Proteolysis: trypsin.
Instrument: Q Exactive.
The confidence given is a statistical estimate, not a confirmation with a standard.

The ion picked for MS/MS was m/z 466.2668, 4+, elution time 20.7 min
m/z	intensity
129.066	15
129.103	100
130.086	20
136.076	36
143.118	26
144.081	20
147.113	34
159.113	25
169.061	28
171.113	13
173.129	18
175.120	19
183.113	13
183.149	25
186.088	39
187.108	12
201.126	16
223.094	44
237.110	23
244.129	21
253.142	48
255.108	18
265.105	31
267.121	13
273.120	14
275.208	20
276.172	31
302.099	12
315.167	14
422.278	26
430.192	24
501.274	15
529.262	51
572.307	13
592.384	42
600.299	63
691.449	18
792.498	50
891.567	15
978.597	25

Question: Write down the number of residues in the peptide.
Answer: Residue count: 18.

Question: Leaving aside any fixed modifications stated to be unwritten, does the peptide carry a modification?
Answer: No reportable modification.

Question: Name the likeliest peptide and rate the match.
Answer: KDGEVAVGQSVTVGIFKK
Confidence: 99%

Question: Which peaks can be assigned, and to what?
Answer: 129.103 -> y1-H2O, 600.299 -> b6, 529.262 -> b5, 792.498 -> y7, 592.384 -> y5, 147.113 -> y1, 422.278 -> y3, 978.597 -> y9, 430.192 -> b4, 244.129 -> b2, 275.208 -> y2, 130.086 -> y1-NH3, 255.108 -> int. GQS-H2O, 691.449 -> y6, 891.567 -> y8, 315.167 -> int. QSV, 273.120 -> int. GQS, 572.307 -> a6, 302.099 -> int. DGE

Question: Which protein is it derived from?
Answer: Large ribosomal subunit protein uL3 (rplC, A0A0K2G9U3), residues 84 to 101.

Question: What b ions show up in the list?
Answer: b2, b4, b5 and b6.

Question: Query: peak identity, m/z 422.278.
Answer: Peak at m/z 422.278, assigned y3: the last 3 residues (FKK), charge 1+.

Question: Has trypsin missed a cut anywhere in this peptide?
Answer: The peptide has 2, after K1 and K17.